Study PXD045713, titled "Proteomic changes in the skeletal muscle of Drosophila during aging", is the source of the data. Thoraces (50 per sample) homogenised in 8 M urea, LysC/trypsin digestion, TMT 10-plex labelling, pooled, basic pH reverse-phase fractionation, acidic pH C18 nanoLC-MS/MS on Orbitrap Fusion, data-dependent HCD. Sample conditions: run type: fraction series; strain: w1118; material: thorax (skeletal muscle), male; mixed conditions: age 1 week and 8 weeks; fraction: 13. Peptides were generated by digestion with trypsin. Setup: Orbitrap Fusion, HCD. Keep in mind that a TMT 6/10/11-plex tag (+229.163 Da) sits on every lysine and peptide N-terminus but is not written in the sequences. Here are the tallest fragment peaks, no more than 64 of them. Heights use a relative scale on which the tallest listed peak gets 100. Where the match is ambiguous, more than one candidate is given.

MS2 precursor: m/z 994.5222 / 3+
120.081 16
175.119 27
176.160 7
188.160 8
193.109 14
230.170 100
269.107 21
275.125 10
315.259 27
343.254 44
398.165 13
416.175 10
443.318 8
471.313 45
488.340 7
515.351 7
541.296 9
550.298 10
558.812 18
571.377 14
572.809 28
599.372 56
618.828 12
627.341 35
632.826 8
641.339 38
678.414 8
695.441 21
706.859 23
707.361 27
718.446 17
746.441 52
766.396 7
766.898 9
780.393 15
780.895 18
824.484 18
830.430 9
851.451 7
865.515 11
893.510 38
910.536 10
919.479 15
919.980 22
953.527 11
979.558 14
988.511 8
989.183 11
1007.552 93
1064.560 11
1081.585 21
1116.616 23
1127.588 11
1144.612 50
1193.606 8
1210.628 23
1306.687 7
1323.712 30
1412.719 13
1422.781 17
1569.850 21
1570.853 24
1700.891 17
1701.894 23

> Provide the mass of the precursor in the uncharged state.
First m/z − 1.00728, then × 3: 2980.545 Da.

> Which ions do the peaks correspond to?
175.119 → y1
695.441 → y3
824.484 → y4
953.527 → y5
1081.585 → y6
541.296 → y6²⁺
1210.628 → y7
1323.712 → y8
1422.781 → y9
1569.850 → y10
1700.891 → y11
919.479 → y12²⁺
343.254 → b1
471.313 → b2
599.372 → b3
746.441 → b4
893.510 → b5
1007.552 → b6
1144.612 → b7
572.809 → b7²⁺
641.339 → b8²⁺
1412.719 → b9
706.859 → b9²⁺
780.393 → b10²⁺
515.351 → y2-NH3
678.414 → y3-NH3
1064.560 → y6-NH3
1193.606 → y7-NH3
1306.687 → y8-NH3
1127.588 → b7-NH3
632.826 → b8-NH3²⁺
315.259 → a1
443.318 → a2
571.377 → a3
718.446 → a4
865.515 → a5
979.558 → a6
1116.616 → a7
988.511 → precursor-H2O³⁺
269.107 → HM internal
275.125 → HH internal
416.175 → HMF internal
120.081 → imm(F)
230.170 → cleaved tag
707.361 → b9²⁺ 13C
780.895 → b10²⁺ 13C
919.980 → y12²⁺ 13C
1570.853 → y10 13C
1701.894 → y11 13C

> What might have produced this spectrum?
1. LQQFFNHHMFVLEQEEYKR (confident, 99%)